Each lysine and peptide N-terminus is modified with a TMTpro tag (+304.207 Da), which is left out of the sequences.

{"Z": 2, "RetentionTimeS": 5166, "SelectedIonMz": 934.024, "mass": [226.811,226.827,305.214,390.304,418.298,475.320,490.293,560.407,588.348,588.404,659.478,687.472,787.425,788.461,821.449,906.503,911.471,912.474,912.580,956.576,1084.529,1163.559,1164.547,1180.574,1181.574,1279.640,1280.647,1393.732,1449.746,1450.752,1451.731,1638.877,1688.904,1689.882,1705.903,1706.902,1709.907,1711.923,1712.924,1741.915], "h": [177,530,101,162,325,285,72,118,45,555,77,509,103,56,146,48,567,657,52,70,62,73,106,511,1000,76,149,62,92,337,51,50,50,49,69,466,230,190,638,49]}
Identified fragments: 911.471 y8, 1180.574 y11 +PGD, 1279.640 y12 +V, 1449.746 y14 +GL, 418.298 b1 +L, 475.320 b2 +G, 588.404 b3 +L, 687.472 b4 +V, 956.576 b7 +PGD, 390.304 a1, 560.407 a3, 659.478 a4, 305.214 cleaved tag, 912.474 y8+i
Best hit: LGLVPGDGGSFFLQR
ID confidence: high, 90%
Formula: C80[13C]7H136N20[15N]2O23
Protein: 3-hxdroxyacyl-CoA dehydrogenase (Bd2691, Q6MJS7)
Organism: Bdellovibrio bacteriovorus
Residues whose order the peaks leave open: P5-D7, G8-R15

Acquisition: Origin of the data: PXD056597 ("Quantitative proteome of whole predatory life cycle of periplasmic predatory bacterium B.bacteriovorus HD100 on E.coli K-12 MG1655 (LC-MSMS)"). Sample source (organism): Bdellovibrio bacteriovorus HD100. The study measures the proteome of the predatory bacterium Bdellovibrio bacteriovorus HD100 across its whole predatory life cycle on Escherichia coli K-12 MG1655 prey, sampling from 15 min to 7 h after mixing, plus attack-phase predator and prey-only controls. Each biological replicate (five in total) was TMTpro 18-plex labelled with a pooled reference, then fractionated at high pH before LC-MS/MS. Sample details: strain: HD100 and K-12 MG1655; material: cell pellet; genotype: wild type; medium: Ca/HEPES buffer. Protease used: trypsin. MS used: Orbitrap Fusion Lumos.